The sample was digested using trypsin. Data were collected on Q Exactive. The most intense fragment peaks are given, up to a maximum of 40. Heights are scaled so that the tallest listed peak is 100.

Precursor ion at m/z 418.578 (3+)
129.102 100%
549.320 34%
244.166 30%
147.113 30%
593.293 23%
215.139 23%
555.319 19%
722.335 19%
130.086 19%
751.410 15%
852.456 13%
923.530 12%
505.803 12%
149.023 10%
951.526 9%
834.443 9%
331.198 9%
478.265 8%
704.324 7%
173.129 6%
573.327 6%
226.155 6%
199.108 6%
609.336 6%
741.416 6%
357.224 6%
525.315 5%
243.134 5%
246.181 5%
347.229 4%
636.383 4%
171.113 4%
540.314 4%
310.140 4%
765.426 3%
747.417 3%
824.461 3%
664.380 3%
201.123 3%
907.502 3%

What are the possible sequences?
(+57.02)-VSIRPAPETVK - fairly high

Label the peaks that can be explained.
{"a1": 129.102, "y1-NH3": 130.086, "y1": 147.113, "int(SI-CO)": 173.129, "int(SI)": 201.123, "y2": 246.181, "y3": 347.229, "int(SIR)": 357.224, "y9 2+": 505.803, "y10-H2O 2+": 540.314, "y10 2+": 549.320, "y5-H2O": 555.319, "y5": 573.327, "b6-NH3": 664.380, "y7": 741.416, "b8": 907.502}